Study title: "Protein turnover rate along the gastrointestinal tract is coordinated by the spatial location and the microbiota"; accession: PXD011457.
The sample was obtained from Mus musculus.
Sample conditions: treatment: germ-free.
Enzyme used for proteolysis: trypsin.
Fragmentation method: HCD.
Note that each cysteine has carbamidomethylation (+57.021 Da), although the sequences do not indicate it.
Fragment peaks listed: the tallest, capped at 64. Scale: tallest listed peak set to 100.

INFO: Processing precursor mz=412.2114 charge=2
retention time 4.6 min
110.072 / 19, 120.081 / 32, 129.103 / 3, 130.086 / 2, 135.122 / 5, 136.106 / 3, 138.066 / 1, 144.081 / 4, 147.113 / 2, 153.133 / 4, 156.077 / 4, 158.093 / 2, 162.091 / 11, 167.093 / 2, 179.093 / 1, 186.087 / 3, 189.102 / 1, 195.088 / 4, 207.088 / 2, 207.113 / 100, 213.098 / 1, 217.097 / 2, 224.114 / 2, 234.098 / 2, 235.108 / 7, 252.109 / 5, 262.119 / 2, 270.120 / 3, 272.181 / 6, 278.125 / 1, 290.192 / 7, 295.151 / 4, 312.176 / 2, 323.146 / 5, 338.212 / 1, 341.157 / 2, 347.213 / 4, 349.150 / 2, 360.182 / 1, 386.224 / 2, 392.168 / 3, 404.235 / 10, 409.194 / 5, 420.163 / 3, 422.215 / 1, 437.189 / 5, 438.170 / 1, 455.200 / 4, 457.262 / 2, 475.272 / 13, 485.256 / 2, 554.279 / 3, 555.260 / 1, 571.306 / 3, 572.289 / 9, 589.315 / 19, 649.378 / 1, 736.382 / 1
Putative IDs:
1. SFNAGGHK[+6.0201] (prob. 99%)
Theoretical neutral mass: 822.4080 Da
Error: +0.3 ppm
Backbone bonds with an ion: 7 of 7
Protein: Non-selective voltage-gated ion channel VDAC2 (Vdac2, Q60930)
Organism: Mus musculus
Order not shown by the fragments: none
Peak assignments:
| m/z | ion |
|---|---|
| 153.133 | y1 |
| 290.192 | y2 |
| 347.213 | y3 |
| 404.235 | y4 |
| 475.272 | y5 |
| 589.315 | y6 |
| 736.382 | y7 |
| 235.108 | b2 |
| 349.150 | b3 |
| 135.122 | y1-H2O |
| 136.106 | y1-NH3 |
| 272.181 | y2-H2O |
| 386.224 | y4-H2O |
| 572.289 | y6-NH3 |
| 360.182 | y7-NH3++ |
| 217.097 | b2-H2O |
| 207.113 | a2 |
| 158.093 | internal NA-CO |
| 167.093 | internal GH-CO |
| 186.087 | internal NA |
| 195.088 | internal GH |
| 252.109 | internal GGH |
| 262.119 | internal FN |
| 323.146 | internal AGGH |
| 110.072 | immonium H |
| 120.081 | immonium F |